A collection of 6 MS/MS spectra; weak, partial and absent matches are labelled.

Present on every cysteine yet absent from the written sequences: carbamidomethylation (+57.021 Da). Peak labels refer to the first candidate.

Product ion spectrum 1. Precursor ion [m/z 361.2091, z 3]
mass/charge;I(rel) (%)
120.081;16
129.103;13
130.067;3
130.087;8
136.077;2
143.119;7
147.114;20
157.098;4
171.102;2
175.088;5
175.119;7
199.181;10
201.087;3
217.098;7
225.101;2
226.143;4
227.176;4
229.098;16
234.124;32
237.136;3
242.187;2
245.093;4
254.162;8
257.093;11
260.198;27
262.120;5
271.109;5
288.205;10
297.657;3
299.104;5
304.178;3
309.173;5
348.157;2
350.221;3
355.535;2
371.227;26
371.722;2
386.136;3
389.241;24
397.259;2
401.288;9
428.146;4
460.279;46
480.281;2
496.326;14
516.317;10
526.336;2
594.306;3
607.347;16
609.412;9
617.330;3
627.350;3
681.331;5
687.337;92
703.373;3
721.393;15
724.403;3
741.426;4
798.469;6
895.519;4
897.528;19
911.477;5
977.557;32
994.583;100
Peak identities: 175.119 is y1 +R, 288.205 is y2 +I, 401.288 is y3 +L, 516.317 is y4 +D, 741.426 is y6 +PQ, 897.528 is y7 +R, 994.583 is y8 +P, 171.102 is b3++ +SPR, 681.331 is b6 +PQD, 627.350 is y5-NH3, 724.403 is y6-NH3, 977.557 is y8-NH3, 157.098 is a2, 355.535 is prec-NH3+++
Matches:
- SPRPQDLIR (prob. 99%)

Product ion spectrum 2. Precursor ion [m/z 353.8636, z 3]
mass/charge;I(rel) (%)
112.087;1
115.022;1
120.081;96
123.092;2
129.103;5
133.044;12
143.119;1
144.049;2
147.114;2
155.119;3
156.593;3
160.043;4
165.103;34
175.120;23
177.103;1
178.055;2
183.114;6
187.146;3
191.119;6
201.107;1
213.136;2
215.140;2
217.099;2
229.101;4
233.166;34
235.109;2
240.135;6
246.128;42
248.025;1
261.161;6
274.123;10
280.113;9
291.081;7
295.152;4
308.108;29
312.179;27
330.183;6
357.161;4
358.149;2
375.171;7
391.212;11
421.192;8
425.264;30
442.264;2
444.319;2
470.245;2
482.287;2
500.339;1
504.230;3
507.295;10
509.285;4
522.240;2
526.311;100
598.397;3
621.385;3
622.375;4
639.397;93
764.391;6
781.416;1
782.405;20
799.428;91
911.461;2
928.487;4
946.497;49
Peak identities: 175.120 is y1 +R, 312.179 is y2 +H, 156.593 is y2++, 425.264 is y3 +L, 213.136 is y3++, 526.311 is y4 +T, 639.397 is y5 +L, 799.428 is y6 +C, 946.497 is y7 +F, 261.161 is b2 +LF, 421.192 is b3 +C, 295.152 is y2-NH3, 509.285 is y4-NH3, 621.385 is y5-H2O, 622.375 is y5-NH3, 781.416 is y6-H2O, 782.405 is y6-NH3, 391.212 is y6-H2O++, 928.487 is y7-H2O, 233.166 is a2, 187.146 is int(LT-CO), 215.140 is int(LT), 246.128 is int(CL-CO), 274.123 is int(CL), 280.113 is int(FC-CO), 308.108 is int(FC), 357.161 is int(CLT-H2O), 375.171 is int(CLT), 522.240 is int(FCLT), 112.087 is immonium R-NH3, 120.081 is immonium F, 133.044 is immonium C(cam)
Matches:
- LFCLTLHR (prob. 99%)

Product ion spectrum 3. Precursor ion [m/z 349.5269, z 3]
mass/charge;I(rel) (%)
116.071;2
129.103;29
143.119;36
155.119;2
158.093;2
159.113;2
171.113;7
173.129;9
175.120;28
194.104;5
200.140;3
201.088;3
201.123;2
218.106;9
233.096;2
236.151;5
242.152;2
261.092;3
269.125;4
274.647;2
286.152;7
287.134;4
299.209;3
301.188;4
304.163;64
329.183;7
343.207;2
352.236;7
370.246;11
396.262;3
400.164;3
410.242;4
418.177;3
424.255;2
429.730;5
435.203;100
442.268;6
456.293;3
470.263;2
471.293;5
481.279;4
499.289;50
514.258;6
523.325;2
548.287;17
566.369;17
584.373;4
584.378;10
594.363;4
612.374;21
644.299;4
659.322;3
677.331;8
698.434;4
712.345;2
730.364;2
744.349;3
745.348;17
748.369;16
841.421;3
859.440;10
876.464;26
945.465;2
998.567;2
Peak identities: 175.120 is y1 +R, 304.163 is y2 +E, 435.203 is y3 +M, 218.106 is y3++, 548.287 is y4 +L, 274.647 is y4++, 677.331 is y5 +E, 748.369 is y6 +A, 876.464 is y7 +K, 171.113 is b2 +GL, 299.209 is b3 +K, 370.246 is b4 +A, 499.289 is b5 +E, 612.374 is b6 +L, 158.093 is y1-NH3, 286.152 is y2-H2O, 287.134 is y2-NH3, 418.177 is y3-NH3, 659.322 is y5-H2O, 730.364 is y6-H2O, 859.440 is y7-NH3, 429.730 is y7-H2O++, 352.236 is b4-H2O, 481.279 is b5-H2O, 594.363 is b6-H2O, 143.119 is a2, 471.293 is a5, 584.378 is a6, 200.140 is int(KA), 201.088 is int(AE), 233.096 is int(ME-CO), 261.092 is int(ME), 329.183 is int(KAE), 442.268 is int(LKAE)
Matches:
- GLKAELMER (prob. 99%)

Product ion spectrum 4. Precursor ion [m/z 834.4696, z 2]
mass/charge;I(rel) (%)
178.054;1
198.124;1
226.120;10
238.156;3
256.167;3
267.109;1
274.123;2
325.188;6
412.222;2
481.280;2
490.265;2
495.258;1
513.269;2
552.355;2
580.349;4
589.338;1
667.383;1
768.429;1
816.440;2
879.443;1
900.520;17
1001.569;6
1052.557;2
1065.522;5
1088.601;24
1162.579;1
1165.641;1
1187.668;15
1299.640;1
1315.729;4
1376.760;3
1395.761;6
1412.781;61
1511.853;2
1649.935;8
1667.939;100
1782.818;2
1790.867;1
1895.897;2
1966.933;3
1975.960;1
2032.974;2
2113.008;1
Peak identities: 1001.569 is y9, 1088.601 is y10 +S, 580.349 is b6, 667.383 is b7 +S, 768.429 is y15-H2O++, 1667.939 is prec
Matches:
- NPVVLGSLTEVSLPSR (prob. 55%)

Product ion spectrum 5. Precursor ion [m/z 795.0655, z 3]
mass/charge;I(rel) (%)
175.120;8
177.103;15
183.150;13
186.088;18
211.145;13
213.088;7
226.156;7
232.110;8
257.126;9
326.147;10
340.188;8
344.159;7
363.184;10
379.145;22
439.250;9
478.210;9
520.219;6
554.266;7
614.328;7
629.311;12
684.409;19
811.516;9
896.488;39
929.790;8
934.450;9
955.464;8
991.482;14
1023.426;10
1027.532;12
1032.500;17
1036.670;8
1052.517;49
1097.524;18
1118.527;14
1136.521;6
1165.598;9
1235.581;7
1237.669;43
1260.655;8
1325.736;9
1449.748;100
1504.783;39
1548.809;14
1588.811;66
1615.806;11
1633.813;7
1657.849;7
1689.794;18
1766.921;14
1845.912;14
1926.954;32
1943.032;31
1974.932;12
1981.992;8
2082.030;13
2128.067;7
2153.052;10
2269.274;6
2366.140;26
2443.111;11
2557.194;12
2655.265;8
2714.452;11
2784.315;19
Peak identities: 684.409 is y6, 896.488 is y8 +PD, 1027.532 is y9 +M, 1237.669 is y11 +PL, 1449.748 is y13 +PD, 1548.809 is y14 +V, 1766.921 is y16 +FA, 1926.954 is y17 +C, 186.088 is b2 +AN, 257.126 is b3 +A, 344.159 is b4 +S, 934.450 is b9, 226.156 is y2-H2O, 955.464 is y17-NH3++, 326.147 is b4-H2O, 379.145 is int(CFA), 554.266 is int(PDPLM)
Matches:
- ANASICFAVPDPLMPDPSKQPK (prob. 99%)

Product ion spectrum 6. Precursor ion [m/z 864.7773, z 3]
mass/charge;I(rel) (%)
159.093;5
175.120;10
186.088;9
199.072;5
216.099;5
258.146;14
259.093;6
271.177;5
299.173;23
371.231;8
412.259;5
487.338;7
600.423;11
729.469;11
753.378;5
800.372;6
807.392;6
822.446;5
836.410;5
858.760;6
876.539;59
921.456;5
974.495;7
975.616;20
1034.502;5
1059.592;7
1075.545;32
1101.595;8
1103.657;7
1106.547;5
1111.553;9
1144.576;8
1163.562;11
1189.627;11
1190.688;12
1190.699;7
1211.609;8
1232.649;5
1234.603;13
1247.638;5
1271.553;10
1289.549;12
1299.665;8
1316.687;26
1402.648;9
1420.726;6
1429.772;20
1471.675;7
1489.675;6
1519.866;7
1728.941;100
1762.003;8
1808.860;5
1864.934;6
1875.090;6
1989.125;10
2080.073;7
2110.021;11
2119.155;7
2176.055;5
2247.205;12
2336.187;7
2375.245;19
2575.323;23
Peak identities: 175.120 is y1 +R, 487.338 is y4 +ALK, 600.423 is y5 +I, 729.469 is y6 +E, 876.539 is y7 +F, 975.616 is y8 +V, 1103.657 is y9 +Q, 1190.688 is y10 +S, 1519.866 is y13 +SEI, 1762.003 is y15 +NK, 1875.090 is y16 +L, 1989.125 is y17 +N, 1059.592 is y18++ +E, 2247.205 is y19 +E, 1289.549 is b11, 1402.648 is b12 +I, 1489.675 is b13 +S, 199.072 is b2-H2O, 1271.553 is b11-H2O, 1471.675 is b13-H2O, 800.372 is b14-H2O++, 858.760 is prec-H2O+++
Matches:
- ESEEENLNKSEISQVFEIALKR (prob. 99%)

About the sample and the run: organism=Homo sapiens. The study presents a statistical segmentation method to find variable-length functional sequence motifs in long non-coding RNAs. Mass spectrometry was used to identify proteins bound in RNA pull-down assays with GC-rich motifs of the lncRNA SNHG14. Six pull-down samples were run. Enzymatic digestion was performed using trypsin. Spectra were acquired on Orbitrap Exploris 480. Note that fragments of known charge are reported as if singly charged.